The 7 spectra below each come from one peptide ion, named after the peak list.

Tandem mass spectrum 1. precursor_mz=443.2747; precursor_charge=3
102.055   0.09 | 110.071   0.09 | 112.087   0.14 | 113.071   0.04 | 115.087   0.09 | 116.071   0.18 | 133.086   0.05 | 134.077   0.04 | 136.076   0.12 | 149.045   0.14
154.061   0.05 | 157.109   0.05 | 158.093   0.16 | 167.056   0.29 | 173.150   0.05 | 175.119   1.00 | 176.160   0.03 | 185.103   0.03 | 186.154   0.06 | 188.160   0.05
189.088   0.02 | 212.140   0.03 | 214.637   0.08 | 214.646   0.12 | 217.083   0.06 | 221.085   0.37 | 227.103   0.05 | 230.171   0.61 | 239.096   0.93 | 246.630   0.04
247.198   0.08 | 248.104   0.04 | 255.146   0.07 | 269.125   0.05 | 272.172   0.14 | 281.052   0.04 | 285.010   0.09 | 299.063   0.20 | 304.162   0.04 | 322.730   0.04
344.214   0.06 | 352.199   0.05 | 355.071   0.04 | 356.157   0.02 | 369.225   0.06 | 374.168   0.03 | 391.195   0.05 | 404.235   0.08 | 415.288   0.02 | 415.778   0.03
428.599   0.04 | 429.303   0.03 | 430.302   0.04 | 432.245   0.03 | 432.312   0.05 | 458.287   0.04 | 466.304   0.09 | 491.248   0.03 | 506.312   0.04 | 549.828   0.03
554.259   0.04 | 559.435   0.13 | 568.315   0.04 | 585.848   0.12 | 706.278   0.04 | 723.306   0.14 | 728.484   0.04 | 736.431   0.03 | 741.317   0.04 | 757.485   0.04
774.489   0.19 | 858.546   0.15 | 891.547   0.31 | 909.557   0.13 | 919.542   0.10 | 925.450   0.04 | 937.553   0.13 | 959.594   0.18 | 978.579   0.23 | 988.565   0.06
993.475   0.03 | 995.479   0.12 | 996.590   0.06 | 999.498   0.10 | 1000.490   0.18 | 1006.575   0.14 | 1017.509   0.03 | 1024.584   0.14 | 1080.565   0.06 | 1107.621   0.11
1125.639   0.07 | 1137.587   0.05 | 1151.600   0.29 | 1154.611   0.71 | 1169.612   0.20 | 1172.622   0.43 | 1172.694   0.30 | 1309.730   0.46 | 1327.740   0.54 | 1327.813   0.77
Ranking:
1) [TMT6plex]-SSPK[TMT6plex]TPPR | high, 90%
Calculated mass: 1326.8025 Da
Source protein: GRB2-associated-binding protein 1 (GAB1, Q13480)
Species: Homo sapiens
Fragment ions: y1+ 175.119 | y2+ 272.172 | y3+ 369.225 | y7++ 506.312 | b2+ 404.235 | b4+ 858.546 | b5+ 959.594 | y1-H2O+ 157.109 | y1-NH3+ 158.093 | y2-NH3+ 255.146 | y3-NH3+ 352.199 | precursor+ 1327.813 | imm(R-NH3) 112.087 | intact tag 230.171

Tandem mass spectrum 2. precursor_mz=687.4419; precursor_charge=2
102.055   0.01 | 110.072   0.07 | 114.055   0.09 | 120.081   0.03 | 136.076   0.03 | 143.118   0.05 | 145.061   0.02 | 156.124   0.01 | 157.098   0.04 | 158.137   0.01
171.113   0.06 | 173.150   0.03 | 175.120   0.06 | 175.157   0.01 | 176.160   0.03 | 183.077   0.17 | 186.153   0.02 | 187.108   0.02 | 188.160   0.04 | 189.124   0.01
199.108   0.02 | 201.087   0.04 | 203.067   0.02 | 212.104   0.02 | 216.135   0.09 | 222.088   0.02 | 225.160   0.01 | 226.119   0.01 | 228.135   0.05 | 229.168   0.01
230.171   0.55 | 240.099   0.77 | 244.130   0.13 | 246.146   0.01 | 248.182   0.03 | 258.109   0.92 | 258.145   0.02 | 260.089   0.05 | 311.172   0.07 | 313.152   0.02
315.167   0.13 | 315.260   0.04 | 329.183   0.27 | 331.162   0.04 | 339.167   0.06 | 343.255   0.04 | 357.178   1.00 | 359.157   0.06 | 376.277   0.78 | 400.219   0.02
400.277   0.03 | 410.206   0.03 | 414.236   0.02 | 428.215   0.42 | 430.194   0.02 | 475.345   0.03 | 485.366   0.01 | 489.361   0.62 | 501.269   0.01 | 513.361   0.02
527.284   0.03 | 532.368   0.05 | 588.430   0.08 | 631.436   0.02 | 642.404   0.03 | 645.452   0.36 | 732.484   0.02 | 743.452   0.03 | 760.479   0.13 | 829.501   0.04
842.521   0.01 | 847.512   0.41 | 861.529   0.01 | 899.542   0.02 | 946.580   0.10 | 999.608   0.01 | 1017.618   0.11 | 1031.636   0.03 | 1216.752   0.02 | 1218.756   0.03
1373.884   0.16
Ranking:
1) [TMT6plex]-IGLETVGVK[TMT6plex] | high, 90%
Calculated mass: 1372.8695 Da
Source protein: Thioredoxin reductase 1, cytoplasmic (TXNRD1, Q16881)
Species: Homo sapiens
Fragment ions: y1+ 376.277 | y2+ 475.345 | y3+ 532.368 | y4+ 631.436 | y5+ 732.484 | y6+ 861.529 | y8+ 1031.636 | b1+ 343.255 | b2+ 400.277 | b3+ 513.361 | b4+ 642.404 | b5+ 743.452 | b6+ 842.521 | b7+ 899.542 | a1+ 315.260 | a3+ 485.366 | precursor+ 1373.884 | imm(E) 102.055 | intact tag 230.171

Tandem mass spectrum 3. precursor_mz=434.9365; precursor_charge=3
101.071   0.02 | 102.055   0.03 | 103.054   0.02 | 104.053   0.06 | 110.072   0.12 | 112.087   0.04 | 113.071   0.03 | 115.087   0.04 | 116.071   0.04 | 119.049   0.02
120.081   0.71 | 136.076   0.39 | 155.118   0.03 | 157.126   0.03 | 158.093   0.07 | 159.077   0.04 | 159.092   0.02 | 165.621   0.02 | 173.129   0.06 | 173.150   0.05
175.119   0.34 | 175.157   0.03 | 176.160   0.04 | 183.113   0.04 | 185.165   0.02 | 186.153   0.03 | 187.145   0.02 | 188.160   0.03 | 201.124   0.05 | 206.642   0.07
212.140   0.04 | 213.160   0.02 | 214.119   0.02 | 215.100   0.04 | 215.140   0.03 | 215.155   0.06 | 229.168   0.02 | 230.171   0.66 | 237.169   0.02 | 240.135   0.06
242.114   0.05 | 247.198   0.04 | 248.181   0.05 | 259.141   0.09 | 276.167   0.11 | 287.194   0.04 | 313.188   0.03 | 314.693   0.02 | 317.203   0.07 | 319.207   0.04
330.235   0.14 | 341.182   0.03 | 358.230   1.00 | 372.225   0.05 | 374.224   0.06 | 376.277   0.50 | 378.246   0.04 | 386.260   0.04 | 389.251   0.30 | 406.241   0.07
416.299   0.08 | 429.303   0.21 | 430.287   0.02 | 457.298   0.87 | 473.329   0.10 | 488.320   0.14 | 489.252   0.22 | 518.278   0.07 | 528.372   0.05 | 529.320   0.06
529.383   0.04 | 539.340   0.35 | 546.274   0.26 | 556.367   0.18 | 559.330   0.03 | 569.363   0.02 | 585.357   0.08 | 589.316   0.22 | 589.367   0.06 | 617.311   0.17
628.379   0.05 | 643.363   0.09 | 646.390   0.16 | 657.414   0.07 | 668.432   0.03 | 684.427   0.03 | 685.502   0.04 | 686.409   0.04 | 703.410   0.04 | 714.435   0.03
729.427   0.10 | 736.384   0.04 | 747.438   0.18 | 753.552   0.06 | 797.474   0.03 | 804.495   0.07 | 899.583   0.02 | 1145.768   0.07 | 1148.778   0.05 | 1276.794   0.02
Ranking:
1) [TMT6plex]-QVVTGTVLTR | very high, 99%
Calculated mass: 1301.7870 Da
Source protein: Protein ELYS (AHCTF1, Q8WYP5)
Species: Homo sapiens
Fragment ions: y1+ 175.119 | y2+ 276.167 | y3+ 389.251 | y4+ 488.320 | y5+ 589.367 | y6+ 646.390 | y7+ 747.438 | y7++ 374.224 | b1+ 358.230 | b2+ 457.298 | b3+ 556.367 | b4+ 657.414 | b5+ 714.435 | y1-NH3+ 158.093 | y2-NH3+ 259.141 | y3-NH3+ 372.225 | y6-H2O+ 628.379 | y6-H2O++ 314.693 | y7-H2O+ 729.427 | b3-NH3+ 539.340 | b6-H2O+ 797.474 | a1+ 330.235 | a2+ 429.303 | a3+ 528.372 | internal TG 159.077 | internal VT-CO 173.129 | internal VT-H2O 183.113 | internal VL-CO 185.165 | internal LT-CO 187.145 | internal VT 201.124 | internal VL 213.160 | internal LT 215.140 | imm(Q) 101.071 | imm(R-NH3) 112.087 | intact tag 230.171

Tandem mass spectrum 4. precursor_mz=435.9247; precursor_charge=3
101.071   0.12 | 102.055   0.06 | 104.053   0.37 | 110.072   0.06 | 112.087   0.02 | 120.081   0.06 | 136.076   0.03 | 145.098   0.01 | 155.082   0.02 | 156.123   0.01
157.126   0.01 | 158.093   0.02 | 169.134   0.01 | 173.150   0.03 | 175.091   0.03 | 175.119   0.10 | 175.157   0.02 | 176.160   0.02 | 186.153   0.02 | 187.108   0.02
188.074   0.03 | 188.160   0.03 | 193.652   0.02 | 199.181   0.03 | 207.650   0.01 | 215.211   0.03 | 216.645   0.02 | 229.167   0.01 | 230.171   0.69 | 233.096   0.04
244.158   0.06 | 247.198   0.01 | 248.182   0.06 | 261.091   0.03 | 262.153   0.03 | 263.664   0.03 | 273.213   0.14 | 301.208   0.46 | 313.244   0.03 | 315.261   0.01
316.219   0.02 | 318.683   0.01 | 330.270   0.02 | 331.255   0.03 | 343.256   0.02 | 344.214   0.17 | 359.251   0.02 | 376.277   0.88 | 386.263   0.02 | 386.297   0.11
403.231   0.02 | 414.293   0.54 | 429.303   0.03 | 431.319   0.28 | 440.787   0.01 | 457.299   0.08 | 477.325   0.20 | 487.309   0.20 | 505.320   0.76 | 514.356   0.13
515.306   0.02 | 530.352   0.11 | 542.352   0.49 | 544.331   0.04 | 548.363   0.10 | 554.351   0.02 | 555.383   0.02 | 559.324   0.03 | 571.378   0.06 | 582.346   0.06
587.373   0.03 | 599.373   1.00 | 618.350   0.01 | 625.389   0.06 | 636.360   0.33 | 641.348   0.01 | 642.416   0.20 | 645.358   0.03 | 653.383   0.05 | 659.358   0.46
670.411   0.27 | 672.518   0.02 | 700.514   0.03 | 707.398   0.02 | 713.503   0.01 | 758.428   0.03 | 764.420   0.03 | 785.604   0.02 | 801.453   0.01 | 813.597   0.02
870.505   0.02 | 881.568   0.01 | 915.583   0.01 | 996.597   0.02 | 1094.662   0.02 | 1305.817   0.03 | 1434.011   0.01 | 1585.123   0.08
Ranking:
1) [TMT6plex]-ALQGAMEK[TMT6plex] | very high, 99%
Calculated mass: 1304.7528 Da
Source protein: Golgin subfamily A member 2 (GOLGA2, Q08379)
Species: Homo sapiens
Fragment ions: y1+ 376.277 | y2+ 505.320 | y3+ 636.360 | y3++ 318.683 | y4+ 707.398 | y5+ 764.420 | b1+ 301.208 | b2+ 414.293 | b3+ 542.352 | b4+ 599.373 | b5+ 670.411 | b6+ 801.453 | y1-NH3+ 359.251 | y2-H2O+ 487.309 | y2-H2O++ 244.158 | y3-H2O+ 618.350 | b4-NH3+ 582.346 | b5-NH3+ 653.383 | a1+ 273.213 | a2+ 386.297 | a3+ 514.356 | a4+ 571.378 | a5+ 642.416 | internal ME-CO 233.096 | internal ME 261.091 | imm(Q) 101.071 | imm(E) 102.055 | imm(M) 104.053 | intact tag 230.171

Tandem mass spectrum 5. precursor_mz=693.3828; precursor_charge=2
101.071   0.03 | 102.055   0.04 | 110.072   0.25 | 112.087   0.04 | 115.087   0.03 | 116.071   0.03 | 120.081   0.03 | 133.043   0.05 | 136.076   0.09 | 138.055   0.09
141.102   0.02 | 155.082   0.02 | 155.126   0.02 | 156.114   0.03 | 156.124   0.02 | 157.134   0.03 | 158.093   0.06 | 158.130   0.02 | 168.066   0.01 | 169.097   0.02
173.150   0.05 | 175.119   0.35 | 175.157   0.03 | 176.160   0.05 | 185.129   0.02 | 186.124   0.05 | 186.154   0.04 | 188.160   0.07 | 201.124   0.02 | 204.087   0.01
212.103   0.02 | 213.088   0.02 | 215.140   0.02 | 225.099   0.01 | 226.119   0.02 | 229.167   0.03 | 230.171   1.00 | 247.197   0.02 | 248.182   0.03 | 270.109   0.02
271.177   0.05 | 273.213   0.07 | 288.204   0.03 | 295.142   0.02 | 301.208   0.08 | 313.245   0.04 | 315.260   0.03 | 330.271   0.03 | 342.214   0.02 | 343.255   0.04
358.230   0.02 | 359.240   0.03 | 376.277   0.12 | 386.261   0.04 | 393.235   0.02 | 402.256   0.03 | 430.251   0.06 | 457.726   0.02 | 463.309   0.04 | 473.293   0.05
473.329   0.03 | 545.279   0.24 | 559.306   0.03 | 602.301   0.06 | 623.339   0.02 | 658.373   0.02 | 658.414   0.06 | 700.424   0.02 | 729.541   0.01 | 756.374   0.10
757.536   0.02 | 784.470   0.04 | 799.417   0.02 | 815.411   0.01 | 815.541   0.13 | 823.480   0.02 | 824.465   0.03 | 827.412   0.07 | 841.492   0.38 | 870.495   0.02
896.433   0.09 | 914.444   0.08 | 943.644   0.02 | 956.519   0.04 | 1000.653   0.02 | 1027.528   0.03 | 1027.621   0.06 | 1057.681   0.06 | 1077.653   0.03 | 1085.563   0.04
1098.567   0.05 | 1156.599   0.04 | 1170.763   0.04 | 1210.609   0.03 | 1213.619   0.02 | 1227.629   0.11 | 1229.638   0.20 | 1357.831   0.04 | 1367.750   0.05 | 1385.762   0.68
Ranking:
1) [TMT6plex]-AEDGPGASLALR | very high, 99%
Calculated mass: 1384.7513 Da
Source protein: Obscurin-like protein 1 (OBSL1, O75147)
Species: Homo sapiens
Fragment ions: y1+ 175.119 | y2+ 288.204 | y3+ 359.240 | y8+ 784.470 | y9+ 841.492 | y10+ 956.519 | y11+ 1085.563 | b1+ 301.208 | b2+ 430.251 | b3+ 545.279 | b4+ 602.301 | b6+ 756.374 | b7+ 827.412 | b8+ 914.444 | b9+ 1027.528 | b10+ 1098.567 | y1-NH3+ 158.093 | y2-NH3+ 271.177 | y3-NH3+ 342.214 | y9-H2O+ 823.480 | y9-NH3+ 824.465 | b8-H2O+ 896.433 | a1+ 273.213 | a2+ 402.256 | a7+ 799.417 | precursor+ 1385.762 | internal GPG 212.103 | internal PGA 226.119 | internal DGP 270.109 | imm(E) 102.055 | imm(R-NH3) 112.087 | intact tag 230.171

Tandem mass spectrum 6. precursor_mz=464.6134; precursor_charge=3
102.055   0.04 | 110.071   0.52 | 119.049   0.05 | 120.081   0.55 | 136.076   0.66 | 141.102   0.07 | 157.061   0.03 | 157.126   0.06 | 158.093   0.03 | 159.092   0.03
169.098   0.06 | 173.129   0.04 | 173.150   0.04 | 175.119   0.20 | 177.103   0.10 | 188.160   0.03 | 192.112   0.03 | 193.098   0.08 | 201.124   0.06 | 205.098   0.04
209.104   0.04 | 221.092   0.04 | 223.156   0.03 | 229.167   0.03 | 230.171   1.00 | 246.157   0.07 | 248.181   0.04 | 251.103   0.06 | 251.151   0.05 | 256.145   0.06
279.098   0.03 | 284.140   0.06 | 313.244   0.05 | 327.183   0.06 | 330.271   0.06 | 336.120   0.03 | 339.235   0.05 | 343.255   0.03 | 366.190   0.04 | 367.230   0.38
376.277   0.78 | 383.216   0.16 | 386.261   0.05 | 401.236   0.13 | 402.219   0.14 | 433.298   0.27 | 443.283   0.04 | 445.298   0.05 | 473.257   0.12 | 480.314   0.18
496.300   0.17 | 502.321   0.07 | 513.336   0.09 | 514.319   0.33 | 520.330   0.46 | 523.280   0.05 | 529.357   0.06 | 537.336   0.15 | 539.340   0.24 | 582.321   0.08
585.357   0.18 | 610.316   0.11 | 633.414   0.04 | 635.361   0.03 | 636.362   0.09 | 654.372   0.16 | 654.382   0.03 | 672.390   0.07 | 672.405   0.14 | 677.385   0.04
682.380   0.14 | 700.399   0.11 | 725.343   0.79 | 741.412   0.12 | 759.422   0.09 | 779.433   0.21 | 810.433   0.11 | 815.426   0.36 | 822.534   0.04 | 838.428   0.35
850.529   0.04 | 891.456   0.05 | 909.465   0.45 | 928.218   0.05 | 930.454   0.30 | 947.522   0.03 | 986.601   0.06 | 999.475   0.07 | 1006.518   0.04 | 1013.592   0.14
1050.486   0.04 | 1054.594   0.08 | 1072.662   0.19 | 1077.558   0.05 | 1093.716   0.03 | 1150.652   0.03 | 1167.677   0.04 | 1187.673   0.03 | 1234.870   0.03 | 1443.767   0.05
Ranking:
1) [TMT6plex]-GNLASSLSGK[TMT6plex] | very high, 99%
Calculated mass: 1390.8186 Da
Source protein: Microtubule-associated serine/threonine-protein kinase 2 (MAST2, Q6P0Q8)
Species: Homo sapiens
Fragment ions: y1+ 376.277 | y2+ 433.298 | y3+ 520.330 | y4+ 633.414 | y8++ 496.300 | b2+ 401.236 | b3+ 514.319 | b4+ 585.357 | b5+ 672.390 | b6+ 759.422 | y3-H2O+ 502.321 | b5-H2O+ 654.382 | b6-H2O+ 741.412 | intact tag 230.171

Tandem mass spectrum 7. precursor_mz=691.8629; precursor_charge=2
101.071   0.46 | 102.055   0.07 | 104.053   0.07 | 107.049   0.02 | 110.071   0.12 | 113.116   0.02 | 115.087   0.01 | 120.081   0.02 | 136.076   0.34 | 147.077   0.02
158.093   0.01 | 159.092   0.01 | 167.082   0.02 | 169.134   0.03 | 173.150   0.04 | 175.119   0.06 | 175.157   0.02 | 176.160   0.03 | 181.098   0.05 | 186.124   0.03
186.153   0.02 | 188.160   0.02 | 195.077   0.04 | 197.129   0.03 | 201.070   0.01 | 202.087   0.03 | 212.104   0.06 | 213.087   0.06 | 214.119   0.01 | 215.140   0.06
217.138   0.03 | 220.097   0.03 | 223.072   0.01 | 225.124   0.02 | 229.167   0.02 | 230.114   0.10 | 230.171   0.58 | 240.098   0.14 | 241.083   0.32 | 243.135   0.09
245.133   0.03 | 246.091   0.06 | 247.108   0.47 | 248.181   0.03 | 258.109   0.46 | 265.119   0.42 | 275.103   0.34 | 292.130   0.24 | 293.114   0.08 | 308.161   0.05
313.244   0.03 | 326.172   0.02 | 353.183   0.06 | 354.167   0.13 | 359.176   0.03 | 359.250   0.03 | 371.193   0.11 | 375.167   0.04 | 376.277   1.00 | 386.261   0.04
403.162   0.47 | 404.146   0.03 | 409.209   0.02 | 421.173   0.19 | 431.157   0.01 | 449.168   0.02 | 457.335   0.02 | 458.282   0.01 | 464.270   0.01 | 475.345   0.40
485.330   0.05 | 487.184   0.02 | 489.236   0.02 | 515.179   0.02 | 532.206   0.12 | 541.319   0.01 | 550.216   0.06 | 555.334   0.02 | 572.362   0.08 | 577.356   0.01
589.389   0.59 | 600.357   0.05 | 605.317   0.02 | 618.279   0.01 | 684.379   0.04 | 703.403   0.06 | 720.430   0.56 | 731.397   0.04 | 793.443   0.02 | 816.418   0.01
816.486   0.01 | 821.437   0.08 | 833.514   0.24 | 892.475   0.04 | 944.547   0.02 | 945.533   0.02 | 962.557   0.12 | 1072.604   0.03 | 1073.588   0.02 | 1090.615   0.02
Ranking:
1) [Acetyl]-MTQELSFQK[TMT6plex] | high, 85%
Calculated mass: 1381.7114 Da
Source protein: Putative protein ARB2BP (ARB2BP, A6NC97)
Species: Homo sapiens
Fragment ions: y1+ 376.277 | b2+ 275.103 | b3+ 403.162 | b4+ 532.206 | y1-NH3+ 359.250 | y4-H2O+ 720.430 | y5-H2O+ 833.514 | y6-H2O+ 962.557 | y7-H2O+ 1090.615 | b4-NH3+ 515.179 | a2+ 247.108 | a3+ 375.167 | internal QEL-H2O 353.183 | internal QEL 371.193 | imm(Q) 101.071 | imm(E) 102.055 | imm(M) 104.053 | imm(F) 120.081 | intact tag 230.171

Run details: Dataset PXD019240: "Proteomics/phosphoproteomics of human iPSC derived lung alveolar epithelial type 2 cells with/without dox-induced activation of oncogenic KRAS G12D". Species of origin: Homo sapiens. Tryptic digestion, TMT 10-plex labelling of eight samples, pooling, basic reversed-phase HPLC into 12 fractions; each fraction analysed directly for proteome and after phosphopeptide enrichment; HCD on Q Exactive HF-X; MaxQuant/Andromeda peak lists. For digestion, trypsin was used. Data were collected on Q Exactive HF-X. Peaks come from MaxQuant's processed lists, in which most multiply charged fragments are given as 1+.